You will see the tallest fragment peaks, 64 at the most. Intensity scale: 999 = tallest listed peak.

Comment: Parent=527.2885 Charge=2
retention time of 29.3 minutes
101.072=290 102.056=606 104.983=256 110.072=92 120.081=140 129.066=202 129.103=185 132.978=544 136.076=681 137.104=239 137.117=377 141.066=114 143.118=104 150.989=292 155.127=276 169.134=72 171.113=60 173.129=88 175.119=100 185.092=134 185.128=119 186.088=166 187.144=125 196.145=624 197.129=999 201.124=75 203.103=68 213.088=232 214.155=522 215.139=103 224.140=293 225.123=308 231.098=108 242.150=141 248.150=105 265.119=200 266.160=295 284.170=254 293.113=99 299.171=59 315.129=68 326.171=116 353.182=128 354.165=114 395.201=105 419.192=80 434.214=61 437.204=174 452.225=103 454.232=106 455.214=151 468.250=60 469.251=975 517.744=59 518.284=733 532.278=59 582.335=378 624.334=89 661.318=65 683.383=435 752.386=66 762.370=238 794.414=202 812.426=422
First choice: QLETLGQEK[Label:13C(6)15N(2)]
How sure: near certain
From protein: Keratin, type II cytoskeletal 8 (KRT8, P05787)
Location: 150-158
Matched peaks:
mz,ion
155.127,y1
284.170,y2
469.251,y4
582.335,y5
683.383,y6
812.426,y7
242.150,b2
137.117,y1-H2O
266.160,y2-H2O
395.201,y3-NH3
452.225,y4-NH3
794.414,y7-H2O
224.140,b2-H2O
225.123,b2-NH3
353.182,b3-H2O
354.165,b3-NH3
454.232,b4-H2O
455.214,b4-NH3
624.334,b6-H2O
101.072,a1
214.155,a2
518.284,precursor-H2O++
143.118,internal LG-CO
171.113,internal LG
186.088,internal GQ
187.144,internal TL-CO
197.129,internal TL-H2O
203.103,internal ET-CO
213.088,internal ET-H2O
215.139,internal TL
231.098,internal ET
299.171,internal LGQ
315.129,internal GQE
102.056,Imm-E

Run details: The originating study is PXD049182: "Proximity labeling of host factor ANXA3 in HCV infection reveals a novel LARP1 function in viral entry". Experimental condition: organism: Homo sapiens; hepatitis C virus; strain: Huh7.5; material: cell lysate streptavidin pull-down; extract: biotinylated proteins, streptavidin enrichment, in-gel trypsin digest. Protease: trypsin. These are HCD spectra acquired on Q Exactive.